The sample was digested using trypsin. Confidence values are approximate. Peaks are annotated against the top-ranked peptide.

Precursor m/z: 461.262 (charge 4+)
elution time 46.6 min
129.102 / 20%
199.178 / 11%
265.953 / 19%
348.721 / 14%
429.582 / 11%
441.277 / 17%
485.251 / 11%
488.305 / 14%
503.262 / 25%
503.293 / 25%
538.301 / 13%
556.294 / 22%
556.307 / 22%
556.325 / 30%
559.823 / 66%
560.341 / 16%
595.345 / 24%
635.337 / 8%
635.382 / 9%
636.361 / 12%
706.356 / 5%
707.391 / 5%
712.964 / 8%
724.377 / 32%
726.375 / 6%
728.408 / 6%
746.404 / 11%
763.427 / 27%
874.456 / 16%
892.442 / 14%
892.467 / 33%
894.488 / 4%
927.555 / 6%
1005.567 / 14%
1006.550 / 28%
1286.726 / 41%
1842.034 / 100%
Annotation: 429.58 [y11+++] | 441.28 [b4] | 488.31 [y4] | 538.30 [b5-H2O] | 556.31 [b5] | 559.82 [y9++] | 595.35 [y10++] | 746.40 [y6-NH3] | 763.43 [y6] | 874.46 [y7-H2O] | 892.47 [y7] | 1005.57 [y8] | 1286.73 [y11] | 1842.03 [precursor]
Peptide call: AKQIDPALLEQFKQGR - 0.90
Modifications: none | Elemental formula: C82H136N24O24 | Calculated mass: 1841.0159 Da | Share of listed intensity explained: 55% | Backbone bonds with an ion: 8 of 15 | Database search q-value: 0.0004 | Residues the ladder does not order: A1-I4, Q11-F12, K13-R16